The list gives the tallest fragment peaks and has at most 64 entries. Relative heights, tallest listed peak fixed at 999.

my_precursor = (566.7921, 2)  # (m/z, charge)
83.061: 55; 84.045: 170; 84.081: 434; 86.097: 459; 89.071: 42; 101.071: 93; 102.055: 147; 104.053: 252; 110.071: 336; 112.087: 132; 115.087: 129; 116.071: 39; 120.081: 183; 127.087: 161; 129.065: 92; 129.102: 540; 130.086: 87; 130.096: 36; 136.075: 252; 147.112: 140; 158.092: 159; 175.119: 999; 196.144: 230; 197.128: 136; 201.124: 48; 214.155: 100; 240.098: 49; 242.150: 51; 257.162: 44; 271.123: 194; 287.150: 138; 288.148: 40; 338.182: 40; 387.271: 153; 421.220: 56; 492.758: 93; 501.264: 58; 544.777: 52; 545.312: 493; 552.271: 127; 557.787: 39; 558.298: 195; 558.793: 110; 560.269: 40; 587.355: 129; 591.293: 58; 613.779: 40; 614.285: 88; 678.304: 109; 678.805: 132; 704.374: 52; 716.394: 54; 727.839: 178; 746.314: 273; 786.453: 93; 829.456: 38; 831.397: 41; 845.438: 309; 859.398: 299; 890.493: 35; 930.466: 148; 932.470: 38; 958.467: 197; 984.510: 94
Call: MREEAELVR
How sure: 0.99
Chemical formula: C46H81N15O16S; Explained intensity: 45%; Bonds covered: 6 of 8; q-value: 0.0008; Source protein: Glucosidase 2 subunit beta (DPMN_056755, A0A9D4CV50); Position in protein: 96-104; Measured neutral mass: 1131.570 Da
Matched peaks: y(1)+ 175.119; y(3)+ 387.271; y(5)+ 587.355; y(6)+ 716.394; y(7)+ 845.438; b(2)+ 288.148; b(6)+ 746.314; b(7)+ 859.398; b(8)+ 958.467; y(1)-NH3+ 158.092; y(2)-NH3+ 257.162; y(8)-NH3+ 984.510; y(8)-NH3++ 492.758; b(2)-NH3+ 271.123; a(8)+ 930.466; parent-H2O++ 557.787; immonium E-H2O 84.045; immonium L/I 86.097; immonium E 102.055; immonium M 104.053; immonium R-NH3 112.087

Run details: The biological source of the sample is Dreissena polymorpha. Digestion protease: trypsin. Measurements were performed with Q Exactive as the instrument.